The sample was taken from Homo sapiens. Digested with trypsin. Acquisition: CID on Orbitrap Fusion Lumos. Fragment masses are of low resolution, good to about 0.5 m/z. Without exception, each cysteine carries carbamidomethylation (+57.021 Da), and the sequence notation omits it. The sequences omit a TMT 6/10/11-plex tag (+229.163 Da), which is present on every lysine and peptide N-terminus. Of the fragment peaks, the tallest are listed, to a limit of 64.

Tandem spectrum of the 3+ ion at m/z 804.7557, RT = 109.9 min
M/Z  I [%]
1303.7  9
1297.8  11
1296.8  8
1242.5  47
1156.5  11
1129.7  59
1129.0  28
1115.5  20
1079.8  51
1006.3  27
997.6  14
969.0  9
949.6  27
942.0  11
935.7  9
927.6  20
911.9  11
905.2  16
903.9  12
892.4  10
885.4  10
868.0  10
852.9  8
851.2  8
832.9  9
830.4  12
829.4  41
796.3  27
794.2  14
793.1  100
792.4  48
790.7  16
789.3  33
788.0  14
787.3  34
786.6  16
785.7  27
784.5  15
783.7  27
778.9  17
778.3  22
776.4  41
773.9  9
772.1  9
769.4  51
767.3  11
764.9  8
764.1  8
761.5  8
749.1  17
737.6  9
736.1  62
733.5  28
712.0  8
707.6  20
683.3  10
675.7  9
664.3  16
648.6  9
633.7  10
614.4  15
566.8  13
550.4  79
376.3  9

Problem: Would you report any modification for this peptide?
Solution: No, none to report.

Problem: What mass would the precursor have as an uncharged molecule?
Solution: Multiplying (m/z − 1.00728) by 3 gives a neutral mass of 2411.245 Da.

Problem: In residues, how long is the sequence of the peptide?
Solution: 20 amino acid residues.

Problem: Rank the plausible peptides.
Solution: GLRDEALDQVSGIPGCIFVH
Confidence in the match: near certain

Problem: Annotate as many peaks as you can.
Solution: 829.4: y7; 550.4: b8++; 614.4: b9++; 664.3: b10++; 707.6: b11++; 736.1: b12++; 792.4: b13++; 949.6: b16++; 1006.3: b17++; 1079.8: b18++; 1129.0: b19++; 1296.8: y12-NH3; 830.4: y7 M+1

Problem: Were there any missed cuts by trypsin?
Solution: 1, located after R3.

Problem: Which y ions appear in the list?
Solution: y7.